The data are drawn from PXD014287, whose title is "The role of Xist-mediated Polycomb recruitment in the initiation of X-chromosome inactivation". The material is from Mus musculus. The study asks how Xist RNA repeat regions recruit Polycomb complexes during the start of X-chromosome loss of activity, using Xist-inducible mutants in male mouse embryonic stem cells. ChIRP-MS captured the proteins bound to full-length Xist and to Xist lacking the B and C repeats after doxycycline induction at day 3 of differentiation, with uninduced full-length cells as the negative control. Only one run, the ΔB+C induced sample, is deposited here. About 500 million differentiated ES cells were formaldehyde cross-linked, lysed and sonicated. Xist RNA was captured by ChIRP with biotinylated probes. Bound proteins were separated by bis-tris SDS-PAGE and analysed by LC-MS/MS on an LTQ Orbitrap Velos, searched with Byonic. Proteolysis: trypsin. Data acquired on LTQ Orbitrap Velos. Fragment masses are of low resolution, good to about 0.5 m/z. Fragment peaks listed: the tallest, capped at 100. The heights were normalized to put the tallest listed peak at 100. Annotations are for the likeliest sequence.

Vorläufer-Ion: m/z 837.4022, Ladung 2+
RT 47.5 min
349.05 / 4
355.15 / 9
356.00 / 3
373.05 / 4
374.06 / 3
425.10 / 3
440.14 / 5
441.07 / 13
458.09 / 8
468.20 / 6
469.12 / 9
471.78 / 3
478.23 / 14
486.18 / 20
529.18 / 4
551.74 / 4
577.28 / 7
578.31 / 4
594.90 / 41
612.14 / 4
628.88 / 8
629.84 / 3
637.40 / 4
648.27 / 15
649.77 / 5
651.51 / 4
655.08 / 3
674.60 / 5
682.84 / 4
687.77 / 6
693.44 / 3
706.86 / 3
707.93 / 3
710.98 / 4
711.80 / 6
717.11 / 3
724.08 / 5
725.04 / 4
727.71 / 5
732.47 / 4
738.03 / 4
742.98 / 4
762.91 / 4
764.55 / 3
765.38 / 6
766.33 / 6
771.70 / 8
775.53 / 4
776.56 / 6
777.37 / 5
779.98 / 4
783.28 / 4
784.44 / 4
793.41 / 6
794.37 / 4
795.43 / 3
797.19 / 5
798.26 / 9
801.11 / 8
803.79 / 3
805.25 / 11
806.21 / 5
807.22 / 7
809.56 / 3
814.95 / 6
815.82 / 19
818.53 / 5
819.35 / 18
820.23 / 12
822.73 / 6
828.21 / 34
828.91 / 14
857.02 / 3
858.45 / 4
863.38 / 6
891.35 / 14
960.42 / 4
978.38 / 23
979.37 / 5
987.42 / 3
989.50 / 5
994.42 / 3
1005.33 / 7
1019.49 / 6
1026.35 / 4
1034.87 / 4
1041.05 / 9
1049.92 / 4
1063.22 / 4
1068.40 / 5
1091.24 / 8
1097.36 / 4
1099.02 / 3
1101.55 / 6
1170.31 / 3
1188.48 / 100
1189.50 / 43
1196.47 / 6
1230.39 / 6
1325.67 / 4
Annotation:
ion	m/z
y2+	349.05
y3+	478.23
y4+	577.28
y5+	648.27
y7+	891.35
y8+	978.38
y10+	1188.48
y10++	594.90
b3+	373.05
b4+	486.18
b7+	783.28
b9+	1026.35
b11+	1196.47
b12+	1325.67
y8-H2O+	960.42
b3-H2O+	355.15
b4-H2O+	468.20
b4-NH3+	469.12
b7-H2O+	765.38
precursor-H2O++	828.21
y8+ M+1	979.37
y10+ M+1	1189.50
Candidate: QEDIPISGWAVEC[Propionamide]R
Assignment confidence: almost certain, 99%
Competing matches: none in contention
Modifications: propionamide on C13
Mass error: +1.2 ppm
Share of listed intensity explained: 47%
Source protein: Propionyl-CoA carboxylase alpha chain, mitochondrial (Pcca, Q91ZA3)
Position in protein: 382-395
Residues the ladder does not order: Q1-D3, P5-I6, G8-W9, C13-R14